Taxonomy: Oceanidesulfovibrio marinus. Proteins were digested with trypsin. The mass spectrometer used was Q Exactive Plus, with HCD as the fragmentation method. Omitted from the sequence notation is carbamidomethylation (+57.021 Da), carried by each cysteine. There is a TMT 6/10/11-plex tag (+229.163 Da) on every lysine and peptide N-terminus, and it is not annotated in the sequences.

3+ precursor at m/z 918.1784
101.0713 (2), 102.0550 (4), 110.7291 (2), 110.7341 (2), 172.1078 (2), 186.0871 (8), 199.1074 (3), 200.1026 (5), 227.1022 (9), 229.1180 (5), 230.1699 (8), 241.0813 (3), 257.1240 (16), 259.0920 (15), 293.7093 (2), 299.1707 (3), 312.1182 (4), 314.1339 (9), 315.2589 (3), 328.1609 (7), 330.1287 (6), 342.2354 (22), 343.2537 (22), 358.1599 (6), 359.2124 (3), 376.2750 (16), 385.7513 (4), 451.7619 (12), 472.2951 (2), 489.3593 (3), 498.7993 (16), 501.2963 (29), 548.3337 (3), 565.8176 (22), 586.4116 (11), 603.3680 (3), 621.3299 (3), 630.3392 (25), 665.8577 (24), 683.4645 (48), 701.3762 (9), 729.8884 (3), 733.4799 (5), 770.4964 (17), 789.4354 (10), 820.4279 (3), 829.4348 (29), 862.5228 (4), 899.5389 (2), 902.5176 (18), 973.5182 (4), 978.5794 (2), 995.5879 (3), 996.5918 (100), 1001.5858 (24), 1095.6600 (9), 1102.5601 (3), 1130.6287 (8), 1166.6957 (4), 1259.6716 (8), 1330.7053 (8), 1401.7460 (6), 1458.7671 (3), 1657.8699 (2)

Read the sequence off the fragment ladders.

Neutral mass 2751.513 Da (precursor m/z 918.1784, 3+).

Start at 19.018 (water plus a proton) and follow the y series from the C-terminus:
y1 376.2750: +357.2572 = K(+229.16)
y2 489.3593: +113.0843 = L/I
y3 586.4116: +97.0523 = P
y4 683.4645: +97.0529 = P
y5 770.4964: +87.0319 = S
y6 899.5389: +129.0425 = E
y7 996.5918: +97.0529 = P
y8 1095.6600: +99.0682 = V
y9 1166.6957: +71.0357 = A
Subtracting the last y ion from MH+: 1585.82 = a gap (residues unknown)

Start at 1.007 (a proton) and follow the b series from the N-terminus:
b1 343.2537: +342.2464 = L/I with the terminal +229.16
b3 603.3680: +260.1143 = a mass that would fit L/I + M(+15.99), or P + Y
b 789.4354: +186.0674 = a mass that would fit W, or A + D, or E + G
b 902.5176: +113.0822 = L/I
b 1001.5858: +99.0682 = V
b 1130.6287: +129.0429 = E
b 1259.6716: +129.0429 = E
b 1330.7053: +71.0337 = A
b 1401.7460: +71.0407 = A
b 1458.7671: +57.0211 = G
b 1657.8699: +199.1028 = a mass that would fit A + Q

From b 1458.7671, y 1166.6957 and the neutral mass: 128.07 = Q

Together the steps give L<260.1143><186.0674>LVEEAAGQAVPESPPLK, with each open stretch written as its mass. Mass does not tell L from I, so L stands for either.

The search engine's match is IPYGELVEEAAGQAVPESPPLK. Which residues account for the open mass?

PY accounts for the 260.1143 gap (calc. 260.116).
GE accounts for the 186.0674 gap (calc. 186.064).
Calculated mass 2751.510 Da; observed 2751.513 Da.

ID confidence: very high, 99%
Matched peaks:
101.07,Imm-Q
102.06,Imm-E
172.11,internal QA-CO
186.09,internal GQ
199.11,internal PE-CO
200.10,internal QA
227.10,internal PE
229.12,internal VE
230.17,tag ion
241.08,internal EE-H2O
257.12,internal AGQ
259.09,internal EE
293.71,y3++
299.17,internal QAV
312.12,internal EEA-H2O
314.13,internal PES
315.26,a1
328.16,internal AAGQ
330.13,internal EEA
342.24,y4++
343.25,b1
358.16,internal VEE
376.28,y1
385.75,y5++
489.36,y2
498.80,y7++
548.33,y8++
586.41,y3
603.37,b3
683.46,y4
770.50,y5
789.44,b5
899.54,y6
902.52,b6
978.58,y7-H2O
996.59,y7
1001.59,b7
1095.66,y8
1130.63,b8
1166.70,y9
1259.67,b9
1330.71,b10
1401.75,b11
1458.77,b12
1657.87,b14